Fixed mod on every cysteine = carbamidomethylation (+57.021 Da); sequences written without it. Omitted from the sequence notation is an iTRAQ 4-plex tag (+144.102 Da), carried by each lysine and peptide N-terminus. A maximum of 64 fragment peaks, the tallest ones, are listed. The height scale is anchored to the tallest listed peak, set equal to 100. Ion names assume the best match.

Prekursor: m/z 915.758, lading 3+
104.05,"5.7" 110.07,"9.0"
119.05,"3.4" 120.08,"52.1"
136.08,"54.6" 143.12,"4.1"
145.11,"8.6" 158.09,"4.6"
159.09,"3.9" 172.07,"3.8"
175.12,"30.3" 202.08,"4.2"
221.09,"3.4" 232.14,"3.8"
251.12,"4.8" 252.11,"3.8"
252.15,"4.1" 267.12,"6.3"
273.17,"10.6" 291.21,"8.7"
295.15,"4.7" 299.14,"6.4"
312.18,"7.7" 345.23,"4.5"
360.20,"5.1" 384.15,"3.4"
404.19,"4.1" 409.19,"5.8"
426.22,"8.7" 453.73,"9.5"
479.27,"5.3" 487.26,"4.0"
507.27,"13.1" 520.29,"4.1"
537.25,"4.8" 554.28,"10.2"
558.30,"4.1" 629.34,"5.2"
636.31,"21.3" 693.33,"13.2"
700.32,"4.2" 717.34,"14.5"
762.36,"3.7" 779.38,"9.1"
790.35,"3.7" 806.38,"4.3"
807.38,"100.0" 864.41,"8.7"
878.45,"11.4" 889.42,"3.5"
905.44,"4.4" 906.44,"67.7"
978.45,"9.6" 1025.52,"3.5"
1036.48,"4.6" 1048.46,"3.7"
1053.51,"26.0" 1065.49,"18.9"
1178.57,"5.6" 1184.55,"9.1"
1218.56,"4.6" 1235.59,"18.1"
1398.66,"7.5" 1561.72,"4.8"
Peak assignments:
175.12: y1
312.18: y2
426.22: y3
554.28: y4
717.34: y5
864.41: y6
978.45: y7
1065.49: y8
1178.57: y9
1235.59: y10
1398.66: y11
1561.72: y12
273.17: b1
360.20: b2
507.27: b3
636.31: b4
693.33: b5
807.38: b6
906.44: b7
1053.51: b8
1184.55: b9
158.09: y1-17
295.15: y2-17
409.19: y3-17
537.25: y4-17
700.32: y5-17
1048.46: y8-17
1218.56: y10-17
790.35: b6-17
889.42: b7-17
1036.48: b8-17
479.27: a3
779.38: a6
878.45: a7
1025.52: a8
172.07: GN internal
202.08: SN internal
221.09: YG internal
252.11: NH internal
384.15: YYG internal
104.05: imm. M
110.07: imm. H
120.08: imm. F
136.08: imm. Y
145.11: intact tag
Peptide: QSFEGNVFMYYGLSNFYQNHR (prob. 99%)
Mods: only the fixed ones
Monoisotopic mass: 2744.2564 Da
Explained intensity: 87%
Cleavages seen: 20 of 20
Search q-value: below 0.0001
Species: Mus musculus
Residues the ladder does not order: none

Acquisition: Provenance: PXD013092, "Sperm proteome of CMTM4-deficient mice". The sample under study is from Mus musculus. Sample conditions: material: sperm; itraq mix: Cmtm4 knockout and wild type. Enzyme: trypsin. Mass spectrometer: Q Exactive.